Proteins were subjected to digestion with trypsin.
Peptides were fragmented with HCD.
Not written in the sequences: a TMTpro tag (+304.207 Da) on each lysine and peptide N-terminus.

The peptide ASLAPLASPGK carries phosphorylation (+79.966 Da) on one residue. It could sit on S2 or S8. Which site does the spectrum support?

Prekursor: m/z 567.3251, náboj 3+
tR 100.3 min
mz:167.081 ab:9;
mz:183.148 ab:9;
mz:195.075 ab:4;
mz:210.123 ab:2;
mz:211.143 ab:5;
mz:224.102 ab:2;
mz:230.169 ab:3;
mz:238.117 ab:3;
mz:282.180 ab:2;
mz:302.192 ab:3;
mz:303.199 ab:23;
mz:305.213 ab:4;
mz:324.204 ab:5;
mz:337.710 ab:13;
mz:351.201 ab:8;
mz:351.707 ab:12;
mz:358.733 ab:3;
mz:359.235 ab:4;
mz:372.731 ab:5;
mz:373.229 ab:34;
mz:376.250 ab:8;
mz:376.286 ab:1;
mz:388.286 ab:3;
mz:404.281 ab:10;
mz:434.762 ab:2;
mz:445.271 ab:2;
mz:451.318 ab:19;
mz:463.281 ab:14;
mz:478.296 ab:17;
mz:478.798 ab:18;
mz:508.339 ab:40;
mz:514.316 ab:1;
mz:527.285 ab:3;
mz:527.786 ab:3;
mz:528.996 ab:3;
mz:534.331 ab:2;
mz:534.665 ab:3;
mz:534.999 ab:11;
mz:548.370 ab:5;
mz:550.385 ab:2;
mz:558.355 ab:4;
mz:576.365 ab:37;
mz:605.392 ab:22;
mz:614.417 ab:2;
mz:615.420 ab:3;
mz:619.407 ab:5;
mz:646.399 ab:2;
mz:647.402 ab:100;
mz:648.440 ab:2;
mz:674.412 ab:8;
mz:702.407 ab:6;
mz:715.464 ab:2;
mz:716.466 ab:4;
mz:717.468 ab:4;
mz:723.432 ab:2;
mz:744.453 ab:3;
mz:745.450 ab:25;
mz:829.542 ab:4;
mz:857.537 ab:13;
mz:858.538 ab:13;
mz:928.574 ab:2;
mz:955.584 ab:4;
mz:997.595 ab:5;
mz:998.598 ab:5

Putting the modification on S8 matches b2 at 463.281, b3 at 576.365 and b4 at 647.402; putting it on S2 does not. The modified site is S8, giving ASLAPLAS[Phospho]PGK.

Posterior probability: 0.99
Identified fragments:
183.148,int. PL-CO
211.143,int. PL
282.180,int. LAP
303.199,y3 2+
305.213,whole tag
337.710,y4-H3PO4 2+
373.229,y5-H3PO4 2+
376.250,b1
445.271,b2-H2O
451.318,y1
463.281,b2
478.296,y7-H3PO4 2+
478.798,y7-H3PO4 2+ isotope
508.339,y2
527.285,y7 2+
527.786,y7 2+ isotope
534.665,precursor-H3PO4 3+
548.370,a3
558.355,b3-H2O
576.365,b3
605.392,y3
619.407,a4
647.402,b4
674.412,y4-H3PO4
744.453,b5
745.450,y5-H3PO4
829.542,a6
857.537,b6
858.538,y6-H3PO4
928.574,b7
955.584,y7-H3PO4
997.595,b8-H3PO4
998.598,b8-H3PO4 isotope